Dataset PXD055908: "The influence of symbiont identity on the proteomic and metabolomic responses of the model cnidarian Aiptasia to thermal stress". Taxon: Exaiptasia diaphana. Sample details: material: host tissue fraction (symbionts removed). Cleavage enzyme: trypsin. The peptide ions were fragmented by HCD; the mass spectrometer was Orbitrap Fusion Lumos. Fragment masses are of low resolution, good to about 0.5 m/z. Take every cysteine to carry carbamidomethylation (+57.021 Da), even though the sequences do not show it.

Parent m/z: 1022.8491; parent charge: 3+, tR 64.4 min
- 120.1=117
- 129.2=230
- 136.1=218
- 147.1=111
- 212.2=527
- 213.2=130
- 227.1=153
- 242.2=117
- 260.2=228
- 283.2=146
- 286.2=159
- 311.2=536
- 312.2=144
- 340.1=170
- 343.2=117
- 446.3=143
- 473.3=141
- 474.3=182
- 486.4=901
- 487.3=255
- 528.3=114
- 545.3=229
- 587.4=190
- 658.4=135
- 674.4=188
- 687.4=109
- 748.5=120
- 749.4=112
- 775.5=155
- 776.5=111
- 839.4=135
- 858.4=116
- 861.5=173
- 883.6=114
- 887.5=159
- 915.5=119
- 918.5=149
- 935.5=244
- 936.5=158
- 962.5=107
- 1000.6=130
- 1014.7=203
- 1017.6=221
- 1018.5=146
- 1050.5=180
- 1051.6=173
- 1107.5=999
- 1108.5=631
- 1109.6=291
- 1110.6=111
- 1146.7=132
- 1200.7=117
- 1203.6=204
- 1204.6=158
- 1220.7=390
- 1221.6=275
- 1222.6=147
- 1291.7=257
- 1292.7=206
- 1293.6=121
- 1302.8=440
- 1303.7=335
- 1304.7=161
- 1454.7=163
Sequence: LKVDEYLGVEGVPNVYAIGDCTSTPEIK, probability 99%
Molecular formula: C136H216N32O46S
Calculated monoisotopic mass: 3065.5267 Da
Precursor mass error: -0.4 ppm
Bonds covered: 20 of 27
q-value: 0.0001
Observed mass: 3065.525 Da
Order taken from the database: L1-K2, V3-Y6, P13-V15, P25-E26
Labelled peaks:
- 120.1=117 ?
- 129.2=230 y(1)-H2O
- 136.1=218 Imm-Y
- 147.1=111 y(1)
- 212.2=527 ?
- 213.2=130 ?
- 227.1=153 ?
- 242.2=117 b(2)
- 260.2=228 y(2)
- 283.2=146 ?
- 286.2=159 ?
- 311.2=536 ?
- 312.2=144 ?
- 340.1=170 ?
- 343.2=117 ?
- 446.3=143 ?
- 473.3=141 ?
- 474.3=182 ?
- 486.4=901 y(4)
- 487.3=255 y(4) 13C
- 528.3=114 ?
- 545.3=229 ?
- 587.4=190 y(5)
- 658.4=135 ?
- 674.4=188 y(6)
- 687.4=109 ?
- 748.5=120 b(6)
- 749.4=112 ?
- 775.5=155 y(7)
- 776.5=111 ?
- 839.4=135 ?
- 858.4=116 ?
- 861.5=173 b(7)
- 883.6=114 ?
- 887.5=159 ?
- 915.5=119 ?
- 918.5=149 b(8)
- 935.5=244 y(8)
- 936.5=158 y(8) 13C
- 962.5=107 ?
- 1000.6=130 ?
- 1014.7=203 ?
- 1017.6=221 b(9)
- 1018.5=146 b(9) 13C
- 1050.5=180 y(9)
- 1051.6=173 ?
- 1107.5=999 y(10)
- 1108.5=631 y(10) 13C
- 1109.6=291 ?
- 1110.6=111 ?
- 1146.7=132 b(10)
- 1200.7=117 ?
- 1203.6=204 b(11)
- 1204.6=158 b(11) 13C
- 1220.7=390 y(11)
- 1221.6=275 y(11) 13C
- 1222.6=147 ?
- 1291.7=257 y(12)
- 1292.7=206 y(12) 13C
- 1293.6=121 ?
- 1302.8=440 b(12)
- 1303.7=335 b(12) 13C
- 1304.7=161 ?
- 1454.7=163 y(13)